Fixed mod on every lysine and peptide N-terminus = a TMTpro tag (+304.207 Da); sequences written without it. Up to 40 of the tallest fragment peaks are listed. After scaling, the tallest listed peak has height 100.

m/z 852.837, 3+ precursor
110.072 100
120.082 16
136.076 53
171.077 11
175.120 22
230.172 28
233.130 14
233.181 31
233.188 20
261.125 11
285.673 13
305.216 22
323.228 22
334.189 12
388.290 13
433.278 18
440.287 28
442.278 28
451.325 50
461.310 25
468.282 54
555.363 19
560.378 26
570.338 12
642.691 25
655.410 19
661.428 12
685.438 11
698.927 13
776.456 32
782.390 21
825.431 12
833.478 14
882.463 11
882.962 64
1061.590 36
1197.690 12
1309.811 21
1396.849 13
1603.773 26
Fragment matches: 451.325 y1 +K | 1309.811 y6 | 655.410 y6^2+ | 1396.849 y7 +S | 698.927 y7^2+ | 461.310 b2 +GV | 560.378 b3 +V | 661.428 b4 +T | 776.456 b5 +N(+0.98) | 833.478 b6 +G | 1061.590 b8 +LD | 305.216 intact tag
Likeliest peptide: GVVTN(+0.98)GLDVSPAEEKK (secure, 99%)
PTMs: deamidation on N5
Calculated mass: 2555.4628 Da
Share of listed intensity explained: 29%
Species: Mus musculus

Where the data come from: Organism(s): Mus musculus. The study used XRNAX RNA-protein interactome capture after UV crosslinking of mouse brain homogenates to profile RNA-bound proteins in dysmyelinated (shiverer) brain compared with wild type, alongside whole brain proteomics. Homogenization by cryo-pulverization or Dounce homogenization was also compared. Samples were TMT-multiplexed, so each run holds several conditions. The sample: material: whole brain. Digested with trypsin. Instrument and fragmentation method: Q Exactive HF-X, HCD.